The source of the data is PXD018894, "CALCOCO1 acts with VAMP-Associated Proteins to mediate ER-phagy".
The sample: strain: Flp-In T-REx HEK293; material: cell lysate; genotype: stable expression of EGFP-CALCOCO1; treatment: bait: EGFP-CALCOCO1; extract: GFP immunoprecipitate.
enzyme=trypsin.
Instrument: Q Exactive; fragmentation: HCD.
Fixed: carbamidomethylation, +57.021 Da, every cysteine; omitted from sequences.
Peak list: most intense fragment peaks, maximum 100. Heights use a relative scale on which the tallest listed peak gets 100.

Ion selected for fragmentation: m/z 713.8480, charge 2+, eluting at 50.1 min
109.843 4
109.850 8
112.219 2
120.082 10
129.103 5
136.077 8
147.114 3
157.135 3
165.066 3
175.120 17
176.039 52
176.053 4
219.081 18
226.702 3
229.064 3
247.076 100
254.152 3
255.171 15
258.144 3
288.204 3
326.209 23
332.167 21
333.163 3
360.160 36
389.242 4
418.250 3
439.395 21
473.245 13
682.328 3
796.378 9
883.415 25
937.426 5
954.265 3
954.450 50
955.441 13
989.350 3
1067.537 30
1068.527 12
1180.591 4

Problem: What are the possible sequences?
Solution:
  [Formyl]-M[Oxidation]ALLASNSCFIR (90%)

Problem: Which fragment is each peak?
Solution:
| m/z | ion |
|---|---|
| 120.08 | imm F |
| 175.12 | y1 |
| 176.04 | b1 |
| 219.08 | a2 |
| 229.06 | b2-H2O |
| 247.08 | b2 |
| 288.20 | y2 |
| 332.17 | a3 |
| 360.16 | b3 |
| 418.25 | y3-NH3 |
| 473.25 | b4 |
| 682.33 | y5 |
| 796.38 | y6 |
| 883.42 | y7 |
| 937.43 | y8-NH3 |
| 954.45 | y8 |
| 1067.54 | y9 |

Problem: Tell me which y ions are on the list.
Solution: y1, y2, y5, y6, y7, y8 and y9.

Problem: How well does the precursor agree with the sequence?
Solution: By calculation the m/z is 713.8445, which means an error of +4.9 ppm.

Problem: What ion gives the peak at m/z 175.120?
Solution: For m/z 175.120, the assignment is y1: the last residue (R), charge 1+.

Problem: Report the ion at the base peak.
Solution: At m/z 247.076: b2, corresponding to the first 2 residues (MA), charge 1+.